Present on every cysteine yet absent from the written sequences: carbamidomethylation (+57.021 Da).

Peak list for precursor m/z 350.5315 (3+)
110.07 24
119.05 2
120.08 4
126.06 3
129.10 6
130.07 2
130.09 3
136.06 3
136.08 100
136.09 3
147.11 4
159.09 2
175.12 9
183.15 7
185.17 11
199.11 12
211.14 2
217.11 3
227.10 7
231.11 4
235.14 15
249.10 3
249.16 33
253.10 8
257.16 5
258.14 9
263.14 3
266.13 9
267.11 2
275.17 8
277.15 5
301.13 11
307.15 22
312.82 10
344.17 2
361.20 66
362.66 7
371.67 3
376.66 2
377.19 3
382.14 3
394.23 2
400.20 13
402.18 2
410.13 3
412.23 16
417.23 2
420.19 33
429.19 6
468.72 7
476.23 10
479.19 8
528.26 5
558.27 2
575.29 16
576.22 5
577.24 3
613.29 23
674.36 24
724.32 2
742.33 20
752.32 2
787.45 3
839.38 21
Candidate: VYIVYHQK (99%)
Modifications: none
Elemental formula: C51H76N12O12
Calculated mass: 1048.5706 Da
Error: +2.0 ppm
Bond coverage: 6 of 7
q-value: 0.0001
Source protein: Large ribosomal subunit protein uL29 (RpL35, Q5UAQ4)
Explained peaks: imm. H 110.07; y1-H2O 129.10; y1-NH3 130.09; imm. Y 136.08; y1 147.11; a2 235.14; y2-H2O 257.16; y2-NH3 258.14; b2 263.14; y2 275.17; y6^2 394.23; int(VYH) 400.20; y3 412.23; int(YHQ) 429.19; int(VYHQ) 528.26; y4-NH3 558.27; y4 575.29; y5 674.36; y6 787.45
Probable second peptide in the scan: LPPEHDWR/3 at m/z 350.51, with y1 175.12; b2 211.14; y2 361.20; y3 476.23; y4 613.29; y5 742.33; y6 839.38

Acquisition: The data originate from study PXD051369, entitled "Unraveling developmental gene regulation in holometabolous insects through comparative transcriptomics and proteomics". The sample analysed here came from Bombyx mori. Experimental condition: material: whole animal; time: pupa, day 3 post-pupation; stage: pupa. Enzyme: trypsin. For these measurements the instrument was Orbitrap Exploris 480 and fragmentation was done by HCD.